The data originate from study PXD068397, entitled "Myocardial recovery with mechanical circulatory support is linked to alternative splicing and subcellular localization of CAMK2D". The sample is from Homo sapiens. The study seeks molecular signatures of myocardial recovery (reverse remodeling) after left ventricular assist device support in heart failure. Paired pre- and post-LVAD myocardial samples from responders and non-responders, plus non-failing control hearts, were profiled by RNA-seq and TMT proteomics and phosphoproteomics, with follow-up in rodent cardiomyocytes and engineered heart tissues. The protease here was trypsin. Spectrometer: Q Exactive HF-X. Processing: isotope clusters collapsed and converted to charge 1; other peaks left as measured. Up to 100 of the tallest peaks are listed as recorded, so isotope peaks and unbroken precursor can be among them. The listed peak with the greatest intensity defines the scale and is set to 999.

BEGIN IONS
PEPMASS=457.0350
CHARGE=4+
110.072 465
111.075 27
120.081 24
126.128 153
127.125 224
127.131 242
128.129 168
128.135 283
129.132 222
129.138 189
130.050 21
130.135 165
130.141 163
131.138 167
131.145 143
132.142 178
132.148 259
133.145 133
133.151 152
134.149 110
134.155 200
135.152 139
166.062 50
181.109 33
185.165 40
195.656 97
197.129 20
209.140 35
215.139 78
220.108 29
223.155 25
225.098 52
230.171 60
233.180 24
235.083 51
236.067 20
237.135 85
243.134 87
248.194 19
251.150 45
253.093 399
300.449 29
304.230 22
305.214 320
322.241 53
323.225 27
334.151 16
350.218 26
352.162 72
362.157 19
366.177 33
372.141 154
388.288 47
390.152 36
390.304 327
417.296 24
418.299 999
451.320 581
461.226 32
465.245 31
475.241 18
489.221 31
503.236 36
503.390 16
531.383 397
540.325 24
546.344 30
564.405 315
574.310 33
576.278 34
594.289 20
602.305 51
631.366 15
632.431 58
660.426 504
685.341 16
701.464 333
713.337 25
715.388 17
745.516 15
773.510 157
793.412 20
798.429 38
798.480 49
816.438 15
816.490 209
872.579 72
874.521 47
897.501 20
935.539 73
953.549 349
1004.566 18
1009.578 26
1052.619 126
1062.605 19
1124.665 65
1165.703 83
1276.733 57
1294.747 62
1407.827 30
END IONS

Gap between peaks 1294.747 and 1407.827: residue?
Measured gap 113.080 versus residue mass 113.084: a match to leucine or isoleucine (L/I).

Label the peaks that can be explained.
imm H 110.072, imm H M+1 111.075, reporter ion 126.128, reporter ion 127.125, reporter ion 127.131, reporter ion 128.129, reporter ion 128.135, reporter ion 129.132, reporter ion 129.138, reporter ion 130.135, reporter ion 130.141, reporter ion 131.138, reporter ion 131.145, reporter ion 132.142, reporter ion 132.148, reporter ion 133.145, reporter ion 133.151, reporter ion 134.149, reporter ion 134.155, reporter ion 135.152, int VH-CO 209.140, int LE-CO 215.139, int HL-CO 223.155, int HD-CO 225.098, int VH 237.135, int LE 243.134, int HL 251.150, int HD 253.093, tag ion 305.214, int LVH 350.218, int VHD 352.162, int DHL 366.177, int HDH 390.152, a1 390.304, b1 418.299, y1 451.320, int LVHD 465.245, int VHDH 489.221, int HDHL 503.236, a2 503.390, b2 531.383, y2 564.405, b8^2 631.366, a3 632.431, b3 660.426, y3 701.464, a4 745.516, b4 773.510, y4-H2O 798.480, y4 816.490, b5 872.579, y5-H2O 935.539, y5 953.549, y6 1052.619, b7 1124.665, y7 1165.703, y8-H2O 1276.733, y8 1294.747, y9 1407.827

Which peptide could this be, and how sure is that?
#1 (+304.21)-ILELVHDHLK(+304.21)	secure

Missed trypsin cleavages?
No.

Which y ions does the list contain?
y1, y2, y3, y4, y5, y6, y7, y8 and y9.